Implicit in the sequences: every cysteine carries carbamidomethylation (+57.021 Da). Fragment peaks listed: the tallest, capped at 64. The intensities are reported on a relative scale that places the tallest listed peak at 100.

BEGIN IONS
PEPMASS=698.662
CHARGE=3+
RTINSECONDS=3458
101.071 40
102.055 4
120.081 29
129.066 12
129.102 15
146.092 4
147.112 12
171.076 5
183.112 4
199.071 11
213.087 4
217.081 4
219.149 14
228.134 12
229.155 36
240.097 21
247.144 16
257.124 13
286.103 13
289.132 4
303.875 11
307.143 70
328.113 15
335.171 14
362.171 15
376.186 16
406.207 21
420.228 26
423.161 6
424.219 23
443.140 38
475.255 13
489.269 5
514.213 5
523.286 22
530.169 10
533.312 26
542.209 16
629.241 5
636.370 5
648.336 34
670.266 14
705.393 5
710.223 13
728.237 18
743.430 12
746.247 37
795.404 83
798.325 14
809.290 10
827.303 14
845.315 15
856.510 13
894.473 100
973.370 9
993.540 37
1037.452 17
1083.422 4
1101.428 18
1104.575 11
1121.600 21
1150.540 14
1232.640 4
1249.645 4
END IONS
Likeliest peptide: ESSPDDDVQQVVFDLICK 99%
Modified residues: only the fixed ones
Formula: C89H140N22O34S
Calculated monoisotopic mass: 2092.9623 Da
Intensity explained: 74%
Cleavages seen: 12 of 17
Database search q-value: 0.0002
Species: Homo sapiens
Order not shown by the fragments: E1-S2, S3-D7
Identified fragments: 147.112: y1+ +K, 307.143: y2+ +C, 420.228: y3+ +I, 533.312: y4+ +L, 648.336: y5+ +D, 795.404: y6+ +F, 894.473: y7+ +V, 993.540: y8+ +V, 1121.600: y9+ +Q, 217.081: b2+ +ES, 746.247: b7+, 845.315: b8+ +V, 973.370: b9+ +Q, 1101.428: b10+ +Q, 129.102: y1-H2O+, 289.132: y2-H2O+, 1104.575: y9-NH3+, 1232.640: y10-NH3+, 199.071: b2-H2O+, 286.103: b3-H2O+, 728.237: b7-H2O+, 827.303: b8-H2O+, 1083.422: b10-H2O+, 102.055: a1+, 213.087: int(PD), 219.149: int(VF-CO), 228.134: int(VQ), 247.144: int(VF), 257.124: int(QQ), 328.113: int(PDD), 362.171: int(VFD), 376.186: int(FDL), 443.140: int(PDDD), 475.255: int(VFDL), 489.269: int(FDLI), 542.209: int(PDDDV), 670.266: int(PDDDVQ), 101.071: imm. Q, 120.081: imm. F

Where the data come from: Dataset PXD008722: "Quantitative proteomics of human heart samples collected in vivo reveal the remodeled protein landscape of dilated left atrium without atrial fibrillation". The sample originates from Homo sapiens. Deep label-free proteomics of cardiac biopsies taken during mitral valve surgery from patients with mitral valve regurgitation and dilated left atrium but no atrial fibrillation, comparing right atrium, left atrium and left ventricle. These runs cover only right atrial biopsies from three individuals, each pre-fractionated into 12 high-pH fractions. Sample details: material: right atrium biopsy; clinical group: mitral valve regurgitation; fraction: 1. Proteins were proteolysed with trypsin. Setup: Q Exactive, HCD.